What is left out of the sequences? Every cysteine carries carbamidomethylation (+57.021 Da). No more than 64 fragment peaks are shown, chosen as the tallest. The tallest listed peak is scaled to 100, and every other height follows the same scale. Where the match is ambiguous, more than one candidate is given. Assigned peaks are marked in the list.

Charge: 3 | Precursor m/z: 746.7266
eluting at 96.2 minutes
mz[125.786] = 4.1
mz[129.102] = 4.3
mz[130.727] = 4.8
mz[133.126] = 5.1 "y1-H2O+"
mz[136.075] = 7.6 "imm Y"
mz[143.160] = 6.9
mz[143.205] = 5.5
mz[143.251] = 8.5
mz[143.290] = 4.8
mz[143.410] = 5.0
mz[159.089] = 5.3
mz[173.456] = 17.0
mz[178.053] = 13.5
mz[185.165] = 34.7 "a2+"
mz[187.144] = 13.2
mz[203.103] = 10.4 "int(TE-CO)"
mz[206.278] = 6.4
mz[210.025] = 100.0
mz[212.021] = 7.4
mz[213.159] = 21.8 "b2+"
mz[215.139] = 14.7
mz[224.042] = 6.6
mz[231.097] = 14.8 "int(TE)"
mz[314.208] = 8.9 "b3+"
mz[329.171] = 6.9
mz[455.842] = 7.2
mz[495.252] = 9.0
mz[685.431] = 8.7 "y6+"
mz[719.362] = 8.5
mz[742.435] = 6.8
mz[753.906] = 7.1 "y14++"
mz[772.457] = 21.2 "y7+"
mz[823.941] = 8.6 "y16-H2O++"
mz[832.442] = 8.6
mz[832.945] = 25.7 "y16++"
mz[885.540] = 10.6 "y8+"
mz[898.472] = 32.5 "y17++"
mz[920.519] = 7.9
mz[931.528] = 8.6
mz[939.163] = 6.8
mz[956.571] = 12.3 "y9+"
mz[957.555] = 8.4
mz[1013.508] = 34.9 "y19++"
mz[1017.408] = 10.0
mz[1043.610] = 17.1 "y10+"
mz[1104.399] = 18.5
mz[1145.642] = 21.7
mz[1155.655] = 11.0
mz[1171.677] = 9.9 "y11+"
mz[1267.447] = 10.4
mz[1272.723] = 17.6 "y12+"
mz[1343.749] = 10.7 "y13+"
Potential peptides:
- LVTEMGTYATQSALSSSR[Label:13C(6)]PTK[Label:2H(4)] (0.99)
Modifications: a heavy SILAC label on R18 and a SILAC label on K21; Theoretical neutral mass: 2237.1607 Da; Error: -1.2 ppm; Backbone bonds with an ion: 13 of 20; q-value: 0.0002; Source protein: Coatomer subunit beta (COPB1, P53618); Residues: 514-534; Measured neutral mass: 2237.158 Da; Order not fixed by the main ion series: L1-V2, G6-T7, S16-K21

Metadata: Taxonomy: Homo sapiens. Digestion of the proteins employed trypsin. Setup: Orbitrap Fusion, HCD.